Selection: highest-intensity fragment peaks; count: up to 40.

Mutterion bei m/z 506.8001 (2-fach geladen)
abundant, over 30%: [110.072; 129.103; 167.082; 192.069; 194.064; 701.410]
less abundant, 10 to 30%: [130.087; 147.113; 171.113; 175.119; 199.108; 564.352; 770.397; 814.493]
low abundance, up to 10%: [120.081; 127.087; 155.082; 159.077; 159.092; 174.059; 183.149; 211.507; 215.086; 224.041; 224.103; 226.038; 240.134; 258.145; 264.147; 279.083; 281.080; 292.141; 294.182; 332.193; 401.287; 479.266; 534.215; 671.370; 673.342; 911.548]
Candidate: TPIHYIIR
Assignment confidence: secure, 99%
Formula: C48H77N13O11 | Theoretical neutral mass: 1011.5866 Da | Error: -0.9 ppm | Backbone bonds with an ion: 6 of 7 | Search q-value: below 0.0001 | Source protein: RsbT co-antagonist protein RsbRC (rsbRC, O31856) | Location: 88-95 | Organism: Bacillus subtilis | Precursor neutral mass: 1011.586 Da
Annotation: 701.410 is y5, 110.072 is H immonium, 564.352 is y4, 171.113 is a2, 175.119 is y1, 199.108 is b2, 814.493 is y6, 294.182 is b3-H2O, 911.548 is y7, 401.287 is y3

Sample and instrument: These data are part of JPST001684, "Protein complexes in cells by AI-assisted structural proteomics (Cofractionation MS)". Organism(s): Bacillus subtilis subsp. subtilis str. 168. Recorded for this sample: strain: 168. Digestion protease: trypsin. The spectra were recorded on Q Exactive.